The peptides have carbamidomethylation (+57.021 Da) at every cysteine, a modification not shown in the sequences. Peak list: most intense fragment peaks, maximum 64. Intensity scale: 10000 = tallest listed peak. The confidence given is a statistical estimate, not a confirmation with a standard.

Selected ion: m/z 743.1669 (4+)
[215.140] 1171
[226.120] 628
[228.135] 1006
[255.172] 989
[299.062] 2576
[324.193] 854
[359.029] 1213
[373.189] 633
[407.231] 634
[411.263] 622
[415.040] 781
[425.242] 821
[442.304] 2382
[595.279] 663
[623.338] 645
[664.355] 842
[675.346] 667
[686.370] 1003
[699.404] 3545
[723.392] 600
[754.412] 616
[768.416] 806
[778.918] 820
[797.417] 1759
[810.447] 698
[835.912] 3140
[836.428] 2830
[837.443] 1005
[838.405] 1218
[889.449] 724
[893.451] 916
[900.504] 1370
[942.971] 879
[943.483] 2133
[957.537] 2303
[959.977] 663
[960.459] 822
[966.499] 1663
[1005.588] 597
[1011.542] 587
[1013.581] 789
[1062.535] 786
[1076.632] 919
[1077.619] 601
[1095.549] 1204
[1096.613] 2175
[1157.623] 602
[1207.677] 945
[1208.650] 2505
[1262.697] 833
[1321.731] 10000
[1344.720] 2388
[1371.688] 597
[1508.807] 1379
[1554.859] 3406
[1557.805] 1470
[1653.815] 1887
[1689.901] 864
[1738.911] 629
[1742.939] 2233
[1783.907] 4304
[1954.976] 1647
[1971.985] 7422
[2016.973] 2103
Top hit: TLTIIKDDITLSTPLHMAAANGHLPVVK
Confidence in the match: strong, 90%
PTMs: none
Monoisotopic mass: 2968.6420 Da
Mass error: -1.2 ppm
Intensity explained: 22%
From protein: Uncharacterized protein (CAALFM_C704140CA, A0A1D8PRI6)
Protein positions: 41-68
Observed mass: 2968.638 Da
Order not shown by the fragments: T1-L2, T3-D8, T10-L11, S12-T13, P14-L15, A19-L24, P25-K28
Assigned peaks:
mz,ion
442.304,y(4)
1005.588,y(10)
1076.632,y(11)
1207.677,y(12)
1344.720,y(13)
1554.859,y(15)
1742.939,y(17)
215.140,b(2)
900.504,b(8)
1013.581,b(9)
664.355,y(13)-NH3++
1262.697,y(24)-NH3++
411.263,b(4)-H2O
699.404,b(13)-H2O++

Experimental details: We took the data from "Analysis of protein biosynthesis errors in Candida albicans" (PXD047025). The sample originates from Candida albicans. The sample: strain: T0; genotype: wild type; material: cells; medium: YPD; time: exponential phase (OD 1.0-1.5). The digest was prepared with trypsin. Analysis was carried out on Q Exactive.